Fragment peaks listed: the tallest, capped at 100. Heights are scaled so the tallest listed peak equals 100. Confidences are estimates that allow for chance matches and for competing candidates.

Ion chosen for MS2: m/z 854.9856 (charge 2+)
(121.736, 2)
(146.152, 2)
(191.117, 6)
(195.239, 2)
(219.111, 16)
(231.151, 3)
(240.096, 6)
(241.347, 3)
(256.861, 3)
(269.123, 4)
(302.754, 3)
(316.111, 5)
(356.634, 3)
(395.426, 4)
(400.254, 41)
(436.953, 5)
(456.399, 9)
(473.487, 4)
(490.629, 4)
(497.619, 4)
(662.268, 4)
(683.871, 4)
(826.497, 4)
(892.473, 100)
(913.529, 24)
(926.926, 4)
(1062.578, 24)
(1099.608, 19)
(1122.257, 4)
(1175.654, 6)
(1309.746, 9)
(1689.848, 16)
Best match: IAASGPLWSALLEPGVK (probable, 90%)
Molecular formula: C80H129N19O22
Cleavages seen: 5 of 16
Organism: Arabidopsis thaliana
Observed mass: 1707.957 Da
Peak identities: 400.254 = y4 | 913.529 = y9 | 1099.608 = y10 | 1309.746 = y12 | 826.497 = y8

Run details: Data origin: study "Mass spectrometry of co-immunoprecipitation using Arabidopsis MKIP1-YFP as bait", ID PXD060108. Organism of origin: Arabidopsis thaliana. The sample: strain: Col-0; extract: anti-YFP co-immunoprecipitate. The protease used was trypsin. Instrument used: Q Exactive. Where isotope peaks gave a fragment's charge, it was converted to its singly charged m/z.